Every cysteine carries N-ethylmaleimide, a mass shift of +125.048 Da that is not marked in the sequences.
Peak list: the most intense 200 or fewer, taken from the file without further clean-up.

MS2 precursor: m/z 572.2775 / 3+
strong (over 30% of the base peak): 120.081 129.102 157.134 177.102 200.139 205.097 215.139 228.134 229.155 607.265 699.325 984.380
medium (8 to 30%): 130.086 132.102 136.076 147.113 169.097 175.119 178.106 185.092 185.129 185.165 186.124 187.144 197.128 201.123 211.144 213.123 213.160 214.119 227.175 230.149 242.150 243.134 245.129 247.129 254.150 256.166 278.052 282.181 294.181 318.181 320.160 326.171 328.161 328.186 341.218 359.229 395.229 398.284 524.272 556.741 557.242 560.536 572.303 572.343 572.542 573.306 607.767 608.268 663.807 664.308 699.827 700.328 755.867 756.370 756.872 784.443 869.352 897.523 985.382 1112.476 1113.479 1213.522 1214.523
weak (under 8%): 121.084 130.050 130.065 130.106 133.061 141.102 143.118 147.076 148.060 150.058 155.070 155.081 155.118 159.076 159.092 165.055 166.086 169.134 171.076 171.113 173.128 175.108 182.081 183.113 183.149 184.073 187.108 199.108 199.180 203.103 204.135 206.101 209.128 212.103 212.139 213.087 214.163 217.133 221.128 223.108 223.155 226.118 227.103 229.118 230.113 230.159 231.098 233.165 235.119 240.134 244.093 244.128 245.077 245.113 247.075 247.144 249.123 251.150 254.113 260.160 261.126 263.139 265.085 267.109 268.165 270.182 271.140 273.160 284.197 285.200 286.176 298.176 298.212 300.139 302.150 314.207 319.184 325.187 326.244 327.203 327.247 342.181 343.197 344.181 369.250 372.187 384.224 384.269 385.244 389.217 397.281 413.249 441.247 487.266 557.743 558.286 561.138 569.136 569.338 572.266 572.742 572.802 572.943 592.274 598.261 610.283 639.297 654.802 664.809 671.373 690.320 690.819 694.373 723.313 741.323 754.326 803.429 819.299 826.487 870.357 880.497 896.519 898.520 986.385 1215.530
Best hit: GFLAITKDDDDETFK
Reliability: 99%
Formula: C76H115N17O28; Calculated monoisotopic mass: 1713.8097 Da; Matched intensity: 43%; Bonds covered: 13 of 14; Source protein: PERMeable eggshell (perm-4, O44144); Protein's organism: Caenorhabditis elegans; Observed mass: 1713.811 Da; Cleavage: one end was not made by the enzyme; Stretches of unproven order: G1-F2
Annotated peaks: immonium F 120.081, immonium F 13C 121.084, y1-H2O 129.102, y1-NH3 130.086, y1 147.113, a2 177.102, a2 13C 178.106, b2 205.097, b2 13C 206.101, int. AIT-H2O 268.165, int. AIT 286.176, y2 294.181, int. LAI 298.212, b3 318.181, b3 13C 319.184, b4 389.217, y3 395.229, y4 524.272, y9++ 556.741, y9++ 13C 557.242, y9++ 13C2 557.743, y10-H2O++ 598.261, y10++ 607.265, y10++ 13C 607.767, y10++ 13C2 608.268, y5 639.297, y11-H2O++ 654.802, y11++ 663.807, y11++ 13C 664.308, y11++ 13C2 664.809, y12-H2O++ 690.320, y12-H2O++ 13C 690.819, y12++ 699.325, y12++ 13C 699.827, y12++ 13C2 700.328, y6 754.326, y13++ 755.867, y13++ 13C 756.370, y13++ 13C2 756.872, y7 869.352, y7 13C 870.357, y8 984.380, y8 13C 985.382, y8 13C2 986.385, y9 1112.476, y9 13C 1113.479, y10 1213.522, y10 13C 1214.523, y10 13C2 1215.530

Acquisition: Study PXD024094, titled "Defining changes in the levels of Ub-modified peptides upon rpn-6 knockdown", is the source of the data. Sample from Caenorhabditis elegans. Study of how proteasome loss changes ubiquitinated peptides in young adult Caenorhabditis elegans. Day-5 adult worms were fed control vector RNAi or rpn-6 RNAi, and diGly-modified peptides were enriched and quantified label-free. Sample conditions: material: whole worms; genotype: wild type; time: day 5 of adulthood; extract: diGly (K-ε-GG) peptide enrichment; treatment: vector RNAi (control). Proteolysis: trypsin. The spectra come from Q Exactive HF, and fragmentation was by HCD.